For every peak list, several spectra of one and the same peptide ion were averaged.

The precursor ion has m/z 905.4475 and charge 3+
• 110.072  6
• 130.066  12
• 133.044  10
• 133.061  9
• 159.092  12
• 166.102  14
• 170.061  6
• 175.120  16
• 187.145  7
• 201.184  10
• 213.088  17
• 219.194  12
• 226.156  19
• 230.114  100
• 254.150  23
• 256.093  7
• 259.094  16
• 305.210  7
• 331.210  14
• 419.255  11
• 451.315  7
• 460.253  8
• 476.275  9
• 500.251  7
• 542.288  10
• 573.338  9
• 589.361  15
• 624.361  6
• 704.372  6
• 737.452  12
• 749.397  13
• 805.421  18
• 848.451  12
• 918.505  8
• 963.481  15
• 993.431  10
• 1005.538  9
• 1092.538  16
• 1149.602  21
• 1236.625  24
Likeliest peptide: (itraq8)-NGLC(cam)VDEN(deam)GTLSGSSLTMIEGVR, probability 0.99
Modifications: an iTRAQ 8-plex tag on the N-terminus, carbamidomethylation on C4 and deamidation on N8
Chemical formula: C104[13C]7H188N31[15N]O42S2
Theoretical neutral mass: 2713.3206 Da
Matched intensity: 45%
Backbone bonds with an ion: 17 of 22
Protein: N-acetylglucosamine-6-phosphate deacetylase (nagA, P0AF18)
Residues whose order the peaks leave open: N8-L11, G13-S14, G21-V22
Identified fragments:
y1	175.120
y3	331.210
y3^2+	166.102
y4	460.253
y5	573.338
y6	704.372
y7	805.421
y8	918.505
y9	1005.538
y11	1149.602
y12	1236.625
b1	419.255
b2	476.275
b3	589.361
b4	749.397
b5	848.451
b6	963.481
b7	1092.538
immonium C(cam)	133.044
whole tag	305.210

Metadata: The material is from Escherichia coli. Dissociation method: HCD.